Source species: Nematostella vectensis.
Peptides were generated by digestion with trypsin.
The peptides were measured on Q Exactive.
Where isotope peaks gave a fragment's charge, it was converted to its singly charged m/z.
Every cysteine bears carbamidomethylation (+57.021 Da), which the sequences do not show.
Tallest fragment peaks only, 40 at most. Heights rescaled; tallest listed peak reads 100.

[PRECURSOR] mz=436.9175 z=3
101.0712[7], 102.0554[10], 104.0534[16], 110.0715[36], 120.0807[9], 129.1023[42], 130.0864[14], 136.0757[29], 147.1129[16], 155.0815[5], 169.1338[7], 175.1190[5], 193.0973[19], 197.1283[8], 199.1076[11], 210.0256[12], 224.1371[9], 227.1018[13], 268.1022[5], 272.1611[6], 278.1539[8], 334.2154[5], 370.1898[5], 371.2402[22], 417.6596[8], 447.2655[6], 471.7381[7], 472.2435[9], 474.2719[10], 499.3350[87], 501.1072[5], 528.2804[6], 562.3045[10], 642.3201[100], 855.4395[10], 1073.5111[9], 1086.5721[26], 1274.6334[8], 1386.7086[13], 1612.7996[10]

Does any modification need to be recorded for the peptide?
No, none.

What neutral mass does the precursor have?
Multiplying (m/z − 1.00728) by 3 gives a neutral mass of 1307.731 Da.

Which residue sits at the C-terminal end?
K (lysine).

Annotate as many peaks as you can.
a1 (102.0554), y1-H2O (129.1023), y1-NH3 (130.0864), y1 (147.1129), int(PV-CO) (169.1338), int(PV) (197.1283), y6^2 (334.2154), b6^2 (370.1898), a3 (371.2402), y4 (499.3350), b4 (528.2804), b5 (642.3201)

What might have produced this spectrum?
ERLENPAPVRK
Confidence in the match: 99%

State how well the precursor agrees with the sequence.
A theoretical m/z of 436.9176 puts the error at -0.2 ppm.

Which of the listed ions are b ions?
b4, b5 and b6.